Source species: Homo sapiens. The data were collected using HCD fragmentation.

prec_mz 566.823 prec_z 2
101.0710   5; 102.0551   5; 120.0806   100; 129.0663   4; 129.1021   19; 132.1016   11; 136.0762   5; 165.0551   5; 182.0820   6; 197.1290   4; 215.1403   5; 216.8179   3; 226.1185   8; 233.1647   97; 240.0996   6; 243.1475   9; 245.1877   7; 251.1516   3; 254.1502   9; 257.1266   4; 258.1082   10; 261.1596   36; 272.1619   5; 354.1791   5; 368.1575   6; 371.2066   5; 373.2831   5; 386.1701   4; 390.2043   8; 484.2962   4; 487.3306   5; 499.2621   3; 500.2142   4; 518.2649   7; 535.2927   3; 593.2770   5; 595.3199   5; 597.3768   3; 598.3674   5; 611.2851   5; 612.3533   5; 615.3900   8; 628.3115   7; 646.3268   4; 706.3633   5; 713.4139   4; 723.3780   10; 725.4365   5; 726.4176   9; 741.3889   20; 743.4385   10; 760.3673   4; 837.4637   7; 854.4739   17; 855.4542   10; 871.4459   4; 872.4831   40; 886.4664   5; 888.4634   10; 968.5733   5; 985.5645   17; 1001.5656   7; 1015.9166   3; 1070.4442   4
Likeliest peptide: FLEQQNKIL (50%); alternatively FLEQQNKLL (50%)
I/L variants: identical fragment masses.
Precursor neutral mass: 1131.631 Da
Fragment matches (top candidate):
  101.0710 Imm-Q
  102.0551 Imm-E
  120.0806 Imm-F
  132.1016 y1
  233.1647 a2
  240.0996 int. EQ-H2O
  243.1475 b2-H2O
  245.1877 y2
  257.1266 int. QQ
  258.1082 int. EQ
  261.1596 b2
  368.1575 int. EQQ-H2O
  371.2066 int. QNK
  373.2831 y3
  386.1701 int. EQQ
  390.2043 b3
  487.3306 y4
  499.2621 int. QQNK
  500.2142 int. EQQN
  518.2649 b4
  598.3674 y5-NH3
  615.3900 y5
  628.3115 b5-H2O
  646.3268 b5
  726.4176 y6-NH3
  743.4385 y6
  760.3673 b6
  854.4739 y7-H2O
  855.4542 y7-NH3
  871.4459 b7-NH3
  872.4831 y7
  888.4634 b7
  985.5645 y8
  1001.5656 b8